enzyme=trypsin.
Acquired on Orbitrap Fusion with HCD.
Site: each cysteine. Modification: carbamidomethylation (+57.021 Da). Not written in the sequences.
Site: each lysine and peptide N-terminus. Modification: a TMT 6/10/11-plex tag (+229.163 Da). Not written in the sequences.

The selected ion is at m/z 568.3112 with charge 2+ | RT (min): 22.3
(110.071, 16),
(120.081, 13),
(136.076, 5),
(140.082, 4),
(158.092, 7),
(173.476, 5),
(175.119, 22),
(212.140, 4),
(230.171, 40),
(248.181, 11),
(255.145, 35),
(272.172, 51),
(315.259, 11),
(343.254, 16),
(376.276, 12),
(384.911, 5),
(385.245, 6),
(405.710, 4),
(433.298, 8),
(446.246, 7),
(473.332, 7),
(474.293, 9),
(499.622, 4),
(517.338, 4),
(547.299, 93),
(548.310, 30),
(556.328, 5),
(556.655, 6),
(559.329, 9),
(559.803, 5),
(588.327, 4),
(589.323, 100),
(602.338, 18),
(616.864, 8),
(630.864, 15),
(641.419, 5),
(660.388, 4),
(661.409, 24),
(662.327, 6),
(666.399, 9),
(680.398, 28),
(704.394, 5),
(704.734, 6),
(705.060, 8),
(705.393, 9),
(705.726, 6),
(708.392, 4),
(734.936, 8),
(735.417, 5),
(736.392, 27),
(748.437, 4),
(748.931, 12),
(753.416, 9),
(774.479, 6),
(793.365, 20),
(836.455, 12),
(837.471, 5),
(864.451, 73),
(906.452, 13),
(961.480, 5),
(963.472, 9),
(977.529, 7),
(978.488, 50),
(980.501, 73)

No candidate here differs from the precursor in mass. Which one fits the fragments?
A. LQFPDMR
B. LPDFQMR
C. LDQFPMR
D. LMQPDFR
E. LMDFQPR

E.

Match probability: 0.99
Marked peaks: 175.119 is y1 +R; 272.172 is y2 +P; 547.299 is y4 +FQ; 662.327 is y5 +D; 793.365 is y6 +M; 343.254 is b1 +L; 474.293 is b2 +M; 589.323 is b3 +D; 736.392 is b4 +F; 864.451 is b5 +Q; 158.092 is y1-NH3; 255.145 is y2-NH3; 315.259 is a1; 708.392 is a4; 836.455 is a5; 559.803 is p-NH3^2; 120.081 is imm. F; 230.171 is tag ion